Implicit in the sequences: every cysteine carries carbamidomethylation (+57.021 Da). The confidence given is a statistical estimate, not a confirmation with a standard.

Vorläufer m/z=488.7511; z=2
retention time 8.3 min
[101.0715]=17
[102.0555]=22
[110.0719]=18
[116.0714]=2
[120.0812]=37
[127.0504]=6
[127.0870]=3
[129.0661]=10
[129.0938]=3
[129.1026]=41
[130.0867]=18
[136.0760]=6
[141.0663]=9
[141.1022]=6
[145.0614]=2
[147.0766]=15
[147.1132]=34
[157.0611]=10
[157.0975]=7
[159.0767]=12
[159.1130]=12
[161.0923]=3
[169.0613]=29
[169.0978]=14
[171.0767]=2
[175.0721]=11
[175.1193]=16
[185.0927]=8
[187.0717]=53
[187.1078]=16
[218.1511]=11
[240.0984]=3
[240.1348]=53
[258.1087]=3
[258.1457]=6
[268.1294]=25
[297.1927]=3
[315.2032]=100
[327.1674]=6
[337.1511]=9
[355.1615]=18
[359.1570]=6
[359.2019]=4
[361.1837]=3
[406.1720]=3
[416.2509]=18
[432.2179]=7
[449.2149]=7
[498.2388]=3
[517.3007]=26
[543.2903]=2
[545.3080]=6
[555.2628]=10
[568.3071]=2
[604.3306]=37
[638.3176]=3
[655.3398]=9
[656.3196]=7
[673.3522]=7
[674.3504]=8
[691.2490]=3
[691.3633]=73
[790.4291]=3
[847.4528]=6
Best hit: EGVSSTTPAK [firm]
Calculated mass: 975.4873 Da
Cleavages seen: 9 of 9
Source protein: Splicing factor, arginine/serine-rich 19 (SCAF1, Q9H7N4)
Residues: 843-852
Taxon: Homo sapiens
Fragment assignments:
102.06,a1
129.10,y1-H2O
130.09,y1-NH3
141.10,int. PA-CO
147.08,int. SS-CO
147.11,y1
157.06,int. SS-H2O
157.10,int. GV
159.08,a2
159.11,int. VS-CO
169.06,b2-H2O
169.10,int. PA
175.07,int. SS
187.07,b2
187.11,int. VS
218.15,y2
258.15,a3
268.13,b3-H2O
297.19,y3-H2O
315.20,y3
355.16,b4-H2O
416.25,y4
517.30,y5
604.33,y6
673.35,y7-H2O
691.36,y7
790.43,y8
847.45,y9

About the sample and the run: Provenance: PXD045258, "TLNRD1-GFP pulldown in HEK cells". Source species: Homo sapiens. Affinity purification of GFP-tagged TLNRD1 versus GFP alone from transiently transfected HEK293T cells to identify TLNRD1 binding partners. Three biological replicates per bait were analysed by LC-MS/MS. Sample conditions: strain: HEK293T; material: cell lysate; genotype: transient expression of GFP; treatment: GFP bait (control); medium: DMEM with 10% fetal bovine serum; extract: GFP-Trap pulldown. Peptides were generated by digestion with trypsin. The instrument was Orbitrap Fusion Lumos, and the fragmentation method was HCD.